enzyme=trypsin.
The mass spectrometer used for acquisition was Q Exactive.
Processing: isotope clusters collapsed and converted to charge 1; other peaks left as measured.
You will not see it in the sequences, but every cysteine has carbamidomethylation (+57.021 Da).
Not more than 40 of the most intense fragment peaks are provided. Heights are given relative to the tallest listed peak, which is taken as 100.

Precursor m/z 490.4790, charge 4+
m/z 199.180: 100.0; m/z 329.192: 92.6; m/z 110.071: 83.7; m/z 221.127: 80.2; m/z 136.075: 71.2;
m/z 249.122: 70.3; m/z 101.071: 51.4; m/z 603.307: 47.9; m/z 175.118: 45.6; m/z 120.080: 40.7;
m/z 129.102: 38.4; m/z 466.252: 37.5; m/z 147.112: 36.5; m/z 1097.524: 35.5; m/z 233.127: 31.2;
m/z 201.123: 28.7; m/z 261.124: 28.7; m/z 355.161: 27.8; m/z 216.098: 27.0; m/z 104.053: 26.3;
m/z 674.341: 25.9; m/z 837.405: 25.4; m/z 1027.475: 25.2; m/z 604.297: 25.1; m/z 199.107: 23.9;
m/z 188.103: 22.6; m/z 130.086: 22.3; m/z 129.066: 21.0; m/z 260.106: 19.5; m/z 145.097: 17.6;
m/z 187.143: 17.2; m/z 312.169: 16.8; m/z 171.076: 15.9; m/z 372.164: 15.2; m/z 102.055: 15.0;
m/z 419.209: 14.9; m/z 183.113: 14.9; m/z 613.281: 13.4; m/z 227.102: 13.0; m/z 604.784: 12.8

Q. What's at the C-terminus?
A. R, that is, arginine.

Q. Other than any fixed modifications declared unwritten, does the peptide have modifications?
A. None to report.

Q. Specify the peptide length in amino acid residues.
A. 16 residues in total.

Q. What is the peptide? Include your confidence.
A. {"TFMQPEQPYYAHHPGR": "99%"}

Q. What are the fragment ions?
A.
- y1, 175.118
- y3, 329.192
- y4, 466.252
- y5, 603.307
- y6, 674.341
- y7, 837.405
- y7^2+, 419.209
- y9, 1097.524
- b2, 249.122
- y3-17, 312.169
- y10-17^2+, 604.784
- a2, 221.127
- PE-28 internal, 199.107
- PE internal, 227.102
- PY-28 internal, 233.127
- MQ internal, 260.106
- PY internal, 261.124
- QPE internal, 355.161
- YAH internal, 372.164
- Imm-Q, 101.071
- Imm-E, 102.055
- Imm-M, 104.053
- Imm-H, 110.071
- Imm-F, 120.080
- Imm-Y, 136.075

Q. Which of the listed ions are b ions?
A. b2.

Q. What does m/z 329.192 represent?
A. The peak at m/z 329.192 is y3: the last 3 residues (PGR), charge 1+.